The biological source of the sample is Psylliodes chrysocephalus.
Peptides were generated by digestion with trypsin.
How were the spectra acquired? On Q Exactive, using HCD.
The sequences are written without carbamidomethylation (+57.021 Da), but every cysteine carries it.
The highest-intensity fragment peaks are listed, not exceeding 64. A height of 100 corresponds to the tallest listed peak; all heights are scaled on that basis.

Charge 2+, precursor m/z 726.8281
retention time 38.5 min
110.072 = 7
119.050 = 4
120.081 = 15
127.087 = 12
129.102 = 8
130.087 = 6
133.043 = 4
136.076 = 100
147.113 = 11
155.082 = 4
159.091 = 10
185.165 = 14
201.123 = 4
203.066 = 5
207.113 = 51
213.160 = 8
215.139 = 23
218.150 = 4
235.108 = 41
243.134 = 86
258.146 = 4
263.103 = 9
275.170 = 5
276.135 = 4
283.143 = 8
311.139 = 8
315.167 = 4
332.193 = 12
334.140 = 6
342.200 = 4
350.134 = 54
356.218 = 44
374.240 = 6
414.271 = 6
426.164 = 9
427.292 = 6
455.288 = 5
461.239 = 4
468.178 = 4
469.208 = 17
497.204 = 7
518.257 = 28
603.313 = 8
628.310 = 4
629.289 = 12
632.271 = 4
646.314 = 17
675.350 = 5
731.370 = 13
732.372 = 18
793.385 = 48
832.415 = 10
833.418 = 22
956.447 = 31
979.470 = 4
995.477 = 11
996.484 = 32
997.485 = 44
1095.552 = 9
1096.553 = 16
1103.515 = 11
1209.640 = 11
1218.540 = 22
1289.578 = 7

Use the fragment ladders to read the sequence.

The precursor, m/z 726.8281 with charge state 2+, has neutral mass 1451.642 Da.

Beginning at water plus a proton (19.018), read the y ions from the C-terminus:
y1 147.113: +128.095 = K
y2 218.150: +71.037 = A
y3 332.193: +114.043 = N
y4 461.239: +129.046 = E
y5 518.257: +57.018 = G
y6 646.314: +128.057 = Q
y7 793.385: +147.071 = F
y8 956.447: +163.062 = Y
y9 1103.515: +147.068 = F
y10 1218.540: +115.025 = D
y11 1289.578: +71.038 = A
Going from the last y ion to the whole peptide (MH+): 163.07 = Y

The b ladder begins at 1.007 (a proton) and is read from the N-terminus:
b2 235.108: +234.101 = a gap that could be A + Y, or F + S, or H + P
b3 350.134: +115.026 = D
b4 497.204: +147.070 = F

The matching peptide is YADFYFQGENAK; 1451.636 Da is its calculated mass.

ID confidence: 99%
Fragment annotation:
120.08,F immonium
129.10,y1-H2O
130.09,y1-NH3
136.08,Y immonium
147.11,y1
201.12,y2-NH3
207.11,a2
218.15,y2
235.11,b2
263.10,int. DF
276.14,int. FQ
283.14,int. FY-CO
311.14,int. FY
315.17,y3-NH3
332.19,y3
334.14,int. ADF
350.13,b3
426.16,int. DFY
461.24,y4
469.21,a4
497.20,b4
518.26,y5
628.31,y6-H2O
629.29,y6-NH3
646.31,y6
793.39,y7
956.45,y8
1103.52,y9
1218.54,y10
1289.58,y11